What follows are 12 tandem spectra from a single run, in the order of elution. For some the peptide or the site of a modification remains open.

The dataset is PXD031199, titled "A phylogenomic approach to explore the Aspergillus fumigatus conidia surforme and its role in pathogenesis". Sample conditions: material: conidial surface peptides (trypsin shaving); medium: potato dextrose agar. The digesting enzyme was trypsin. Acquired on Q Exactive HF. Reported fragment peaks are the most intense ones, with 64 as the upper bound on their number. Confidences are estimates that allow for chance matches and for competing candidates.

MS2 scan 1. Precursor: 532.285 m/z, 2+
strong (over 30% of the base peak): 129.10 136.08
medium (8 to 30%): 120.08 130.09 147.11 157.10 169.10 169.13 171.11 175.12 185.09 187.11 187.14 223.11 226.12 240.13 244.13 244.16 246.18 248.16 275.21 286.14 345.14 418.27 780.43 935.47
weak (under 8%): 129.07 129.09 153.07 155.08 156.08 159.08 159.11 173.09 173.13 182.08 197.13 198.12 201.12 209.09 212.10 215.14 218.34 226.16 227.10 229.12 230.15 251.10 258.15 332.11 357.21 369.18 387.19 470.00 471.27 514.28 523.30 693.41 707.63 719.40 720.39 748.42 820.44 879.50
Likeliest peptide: KDTSVDGLTK
P(correct): 0.99
Competing matches: -
PTMs: none; Monoisotopic mass: 1062.5557 Da; Cleavage: one end was not made by the enzyme
Ions assigned: {"129.10": "y1-H2O", "130.09": "y1-NH3", "147.11": "y1", "226.12": "b2-H2O", "227.10": "b2-NH3", "230.15": "y2-H2O", "244.13": "b2", "248.16": "y2", "258.15": "y5-H2O(2+)", "418.27": "y4", "719.40": "y7", "820.44": "y8", "935.47": "y9"}

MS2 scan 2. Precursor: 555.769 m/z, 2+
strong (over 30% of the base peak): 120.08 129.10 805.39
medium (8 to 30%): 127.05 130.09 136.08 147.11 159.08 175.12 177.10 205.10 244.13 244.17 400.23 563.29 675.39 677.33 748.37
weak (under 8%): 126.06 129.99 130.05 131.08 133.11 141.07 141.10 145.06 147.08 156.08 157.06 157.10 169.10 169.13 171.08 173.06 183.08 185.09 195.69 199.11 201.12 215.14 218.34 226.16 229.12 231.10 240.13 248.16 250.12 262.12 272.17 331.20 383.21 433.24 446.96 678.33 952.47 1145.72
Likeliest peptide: TGFGANYRPQ
P(correct): 0.99
Competing matches: -
PTMs: none; Monoisotopic mass: 1109.5254 Da; Cleavage: one end was not made by the enzyme
Ions assigned: {"120.08": "immonium F", "130.05": "y1-NH3", "131.08": "a2", "136.08": "immonium Y", "141.07": "b2-H2O", "147.08": "y1", "159.08": "b2", "177.10": "int(GF-CO)", "205.10": "int(GF)", "244.13": "y2", "262.12": "int(GFG)", "383.21": "y3-NH3", "400.23": "y3", "563.29": "y4", "677.33": "y5", "748.37": "y6", "805.39": "y7", "952.47": "y8"}

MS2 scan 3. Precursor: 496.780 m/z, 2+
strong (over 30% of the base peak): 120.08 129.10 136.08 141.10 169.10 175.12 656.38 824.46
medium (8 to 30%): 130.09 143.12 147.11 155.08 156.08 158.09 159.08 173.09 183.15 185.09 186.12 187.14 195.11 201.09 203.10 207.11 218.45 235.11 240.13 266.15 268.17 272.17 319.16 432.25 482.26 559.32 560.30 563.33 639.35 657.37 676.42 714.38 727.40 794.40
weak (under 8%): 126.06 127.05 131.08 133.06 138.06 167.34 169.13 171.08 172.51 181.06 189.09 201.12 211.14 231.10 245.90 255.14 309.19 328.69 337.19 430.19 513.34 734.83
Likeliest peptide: APPAPGLVDR
P(correct): 0.98
Competing matches: -
PTMs: none; Monoisotopic mass: 991.5451 Da; Cleavage: one end was not made by the enzyme
Ions assigned: {"141.10": "a2", "158.09": "y1-NH3", "169.10": "b2", "175.12": "y1", "266.15": "b3", "268.17": "int(PGL)", "309.19": "a4", "328.69": "y6(2+)", "337.19": "b4", "482.26": "int(PGLVD)", "559.32": "y5", "639.35": "y6-NH3", "656.38": "y6", "727.40": "y7", "824.46": "y8"}

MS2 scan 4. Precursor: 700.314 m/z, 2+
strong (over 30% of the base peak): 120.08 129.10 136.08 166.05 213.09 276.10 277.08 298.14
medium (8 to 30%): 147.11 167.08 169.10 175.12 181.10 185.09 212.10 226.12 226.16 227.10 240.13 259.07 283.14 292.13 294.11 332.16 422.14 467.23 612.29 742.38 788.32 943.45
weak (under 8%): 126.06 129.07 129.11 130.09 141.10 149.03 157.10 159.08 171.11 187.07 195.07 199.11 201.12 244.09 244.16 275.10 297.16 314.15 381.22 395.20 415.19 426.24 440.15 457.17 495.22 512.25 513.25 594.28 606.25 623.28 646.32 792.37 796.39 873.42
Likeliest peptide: GEKPAEPSFYQM[Oxidation]
P(correct): 0.99
Competing matches: -
PTMs: oxidation on M12; Monoisotopic mass: 1398.6126 Da; Cleavage: one end was not made by the enzyme
Ions assigned: {"120.08": "immonium F", "136.08": "immonium Y", "159.08": "a2", "166.05": "y1", "187.07": "b2", "276.10": "y2-H2O", "277.08": "y2-NH3", "294.11": "y2", "297.16": "b3-H2O", "298.14": "b3-NH3", "314.15": "int(PSF-H2O)", "332.16": "int(PSF)", "395.20": "b4-NH3", "440.15": "y3-NH3", "457.17": "y3", "495.22": "int(PSFY)", "594.28": "b6-H2O", "612.29": "b6", "623.28": "int(PSFYQ)", "788.32": "y6", "796.39": "b8", "943.45": "b9"}

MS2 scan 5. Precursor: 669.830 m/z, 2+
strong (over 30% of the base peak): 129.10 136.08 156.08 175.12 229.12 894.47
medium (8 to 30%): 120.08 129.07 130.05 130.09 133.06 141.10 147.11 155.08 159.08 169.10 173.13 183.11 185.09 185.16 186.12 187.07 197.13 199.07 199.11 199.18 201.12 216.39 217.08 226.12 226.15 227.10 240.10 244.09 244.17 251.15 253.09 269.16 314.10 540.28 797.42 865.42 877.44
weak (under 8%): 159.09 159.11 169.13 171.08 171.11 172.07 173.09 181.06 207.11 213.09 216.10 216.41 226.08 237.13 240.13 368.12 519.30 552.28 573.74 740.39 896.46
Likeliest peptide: IDTDPGSLTYTR
P(correct): 0.99
Competing matches: -
PTMs: none; Monoisotopic mass: 1337.6463 Da; Cleavage: one end was not made by the enzyme
Ions assigned: {"136.08": "immonium Y", "175.12": "y1", "201.12": "a2", "229.12": "b2", "540.28": "y4", "740.39": "y6", "797.42": "y7", "877.44": "y8-NH3", "894.47": "y8"}

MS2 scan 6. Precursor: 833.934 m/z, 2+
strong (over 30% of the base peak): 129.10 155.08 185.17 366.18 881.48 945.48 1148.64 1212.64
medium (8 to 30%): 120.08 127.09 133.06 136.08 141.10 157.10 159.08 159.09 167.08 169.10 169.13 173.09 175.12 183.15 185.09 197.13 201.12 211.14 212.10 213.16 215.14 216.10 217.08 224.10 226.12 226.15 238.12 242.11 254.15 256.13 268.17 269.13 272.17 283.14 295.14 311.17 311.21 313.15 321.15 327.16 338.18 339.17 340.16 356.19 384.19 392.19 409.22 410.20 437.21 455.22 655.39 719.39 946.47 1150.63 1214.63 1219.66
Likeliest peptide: AGPSAAPGIPEIGM[Oxidation]GVAR
P(correct): 0.90
Competing matches: -
PTMs: oxidation on M14; Monoisotopic mass: 1665.8508 Da; Cleavage: one end was not made by the enzyme
Ions assigned: {"175.12": "y1", "224.10": "int(GPS-H2O)", "226.12": "b3", "238.12": "int(PSA-H2O)", "242.11": "int(GPS)", "256.13": "int(PSA)", "268.17": "int(PGI)", "295.14": "b4-H2O", "313.15": "b4", "327.16": "int(PSAA)", "356.19": "a5", "366.18": "b5-H2O", "384.19": "b5", "437.21": "b6-H2O", "455.22": "b6", "655.39": "y7-CH4SO", "719.39": "y7", "881.48": "y9-CH4SO", "945.48": "y9", "1148.64": "y12-CH4SO", "1212.64": "y12"}

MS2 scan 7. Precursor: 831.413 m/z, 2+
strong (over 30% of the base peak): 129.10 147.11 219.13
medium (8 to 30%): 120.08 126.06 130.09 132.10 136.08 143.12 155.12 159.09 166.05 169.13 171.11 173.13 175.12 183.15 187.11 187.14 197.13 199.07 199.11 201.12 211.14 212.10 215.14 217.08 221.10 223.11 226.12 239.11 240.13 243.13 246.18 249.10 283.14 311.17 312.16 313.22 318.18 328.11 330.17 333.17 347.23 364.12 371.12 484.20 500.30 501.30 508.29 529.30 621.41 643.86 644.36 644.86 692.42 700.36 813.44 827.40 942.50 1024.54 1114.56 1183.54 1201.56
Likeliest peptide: KIASENGIEGDSLESL
P(correct): 0.99
Competing matches: -
PTMs: none; Monoisotopic mass: 1660.8156 Da; Cleavage: one end was not made by the enzyme
Ions assigned: {"132.10": "y1", "201.12": "y2-H2O", "219.13": "y2", "313.22": "b3", "330.17": "y3-H2O", "501.30": "a5", "529.30": "b5", "700.36": "b7", "813.44": "b8", "942.50": "b9", "1183.54": "b12-H2O", "1201.56": "b12"}

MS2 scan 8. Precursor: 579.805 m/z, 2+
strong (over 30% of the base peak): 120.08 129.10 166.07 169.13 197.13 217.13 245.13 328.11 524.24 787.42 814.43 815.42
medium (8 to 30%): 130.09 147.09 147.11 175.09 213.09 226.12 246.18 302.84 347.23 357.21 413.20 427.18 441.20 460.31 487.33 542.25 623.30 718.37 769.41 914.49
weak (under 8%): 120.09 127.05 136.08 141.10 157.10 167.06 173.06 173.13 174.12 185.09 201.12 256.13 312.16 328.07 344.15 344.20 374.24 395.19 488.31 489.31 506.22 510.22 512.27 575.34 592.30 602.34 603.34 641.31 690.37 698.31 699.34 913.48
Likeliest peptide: FPVPDDIT[Formyl]VK
P(correct): 0.45
Competing matches: anything else (prob. 0.55)
Ions assigned: {"120.08": "immonium F", "129.10": "y1-H2O", "130.09": "y1-NH3", "147.11": "y1", "217.13": "a2", "245.13": "b2", "246.18": "y2", "312.16": "int(VPD)", "328.11": "int(PDD)", "344.20": "b3", "357.21": "y3-H2O", "427.18": "int(VPDD)", "441.20": "int(PDDI)", "488.31": "y4", "524.24": "int(PVPDD)", "603.34": "y5", "718.37": "y6", "815.42": "y7", "914.49": "y8"}

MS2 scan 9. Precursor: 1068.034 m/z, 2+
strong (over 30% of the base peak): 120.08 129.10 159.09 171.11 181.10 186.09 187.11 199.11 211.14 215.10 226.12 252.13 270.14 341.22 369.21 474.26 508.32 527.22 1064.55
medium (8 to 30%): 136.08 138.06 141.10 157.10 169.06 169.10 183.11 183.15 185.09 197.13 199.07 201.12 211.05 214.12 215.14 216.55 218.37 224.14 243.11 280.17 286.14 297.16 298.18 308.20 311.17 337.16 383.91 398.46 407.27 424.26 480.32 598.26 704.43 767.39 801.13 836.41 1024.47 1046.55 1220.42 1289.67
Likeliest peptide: SPLPLPVSDASPQWDAPTAVS
P(correct): 0.85
Competing matches: anything else (prob. 0.15)
PTMs: none; Monoisotopic mass: 2134.0582 Da; Cleavage: one end was not made by the enzyme
Ions assigned: {"157.10": "a2", "159.09": "immonium W", "185.09": "b2", "187.11": "y2-H2O", "280.17": "b3-H2O", "298.18": "b3", "474.26": "y5", "480.32": "a5", "508.32": "b5", "704.43": "b7", "1046.55": "b11-H2O", "1064.55": "b11", "1289.67": "b13"}

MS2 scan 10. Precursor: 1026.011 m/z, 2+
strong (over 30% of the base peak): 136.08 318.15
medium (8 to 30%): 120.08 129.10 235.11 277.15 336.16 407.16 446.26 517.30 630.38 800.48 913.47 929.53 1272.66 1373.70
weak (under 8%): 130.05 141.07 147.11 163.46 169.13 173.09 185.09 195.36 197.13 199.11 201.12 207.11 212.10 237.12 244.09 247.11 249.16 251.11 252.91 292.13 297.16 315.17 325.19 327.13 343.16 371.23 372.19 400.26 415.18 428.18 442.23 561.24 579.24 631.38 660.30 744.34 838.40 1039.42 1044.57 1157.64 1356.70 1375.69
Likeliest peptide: ATYAGDVTDIDEGILAGT[Formyl]LK
P(correct): 0.85
Competing matches: anything else (prob. 0.15)
PTMs: formylation on T18; Monoisotopic mass: 2050.0106 Da
Ions assigned: {"129.10": "y1-H2O", "136.08": "immonium Y", "147.11": "y1", "173.09": "b2", "201.12": "int(VT)", "207.11": "int(YA-CO)", "235.11": "int(YA)", "244.09": "int(AGD)", "292.13": "int(YAG)", "318.15": "b3-H2O", "336.16": "b3", "343.16": "int(AGDV)", "371.23": "y3-H2O", "407.16": "int(YAGD)", "415.18": "int(IDEG)", "446.26": "y4", "517.30": "y5", "561.24": "b6-H2O", "579.24": "b6", "630.38": "y6", "660.30": "b7-H2O", "800.48": "y8", "929.53": "y9", "1044.57": "y10", "1157.64": "y11", "1272.66": "y12", "1356.70": "y13-NH3", "1373.70": "y13"}

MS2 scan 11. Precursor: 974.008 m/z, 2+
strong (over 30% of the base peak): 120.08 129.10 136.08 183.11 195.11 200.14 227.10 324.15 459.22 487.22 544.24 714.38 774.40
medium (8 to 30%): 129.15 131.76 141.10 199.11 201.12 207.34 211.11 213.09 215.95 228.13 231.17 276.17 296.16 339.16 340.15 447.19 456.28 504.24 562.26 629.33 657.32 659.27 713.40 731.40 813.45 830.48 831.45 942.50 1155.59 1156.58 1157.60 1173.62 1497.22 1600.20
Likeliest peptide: QVEFKVVEVDPPEYGIV
P(correct): 0.90
Competing matches: -
PTMs: none; Monoisotopic mass: 1946.0037 Da; Cleavage: one end was not made by the enzyme
Ions assigned: {"120.08": "immonium F", "136.08": "immonium Y", "195.11": "int(PP)", "199.11": "int(PE-CO)", "200.14": "a2", "211.11": "b2-NH3", "213.09": "int(DP)", "227.10": "int(PE)", "228.13": "b2", "231.17": "y2", "276.17": "int(FK)", "324.15": "int(PPE)", "339.16": "b3-H2O", "340.15": "b3-NH3", "447.19": "int(PEYG)", "456.28": "int(KVVE)", "487.22": "b4-NH3", "504.24": "b4", "544.24": "int(PPEYG)", "657.32": "int(PPEYGI)", "713.40": "b6-H2O", "714.38": "b6-NH3", "731.40": "b6", "774.40": "y7", "813.45": "b7-NH3", "830.48": "b7", "942.50": "b8-NH3", "1155.59": "b10-H2O", "1156.58": "b10-NH3", "1173.62": "b10"}

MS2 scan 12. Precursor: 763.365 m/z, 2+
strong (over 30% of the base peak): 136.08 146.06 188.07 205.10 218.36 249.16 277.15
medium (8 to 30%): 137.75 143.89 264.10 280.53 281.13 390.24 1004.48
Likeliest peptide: YLLISDSPDGM[Oxidation]IW
P(correct): 0.80
Competing matches: anything else (prob. 0.20)
Ions assigned: {"136.08": "immonium Y", "205.10": "y1", "249.16": "a2", "277.15": "b2", "390.24": "b3", "1004.48": "b9"}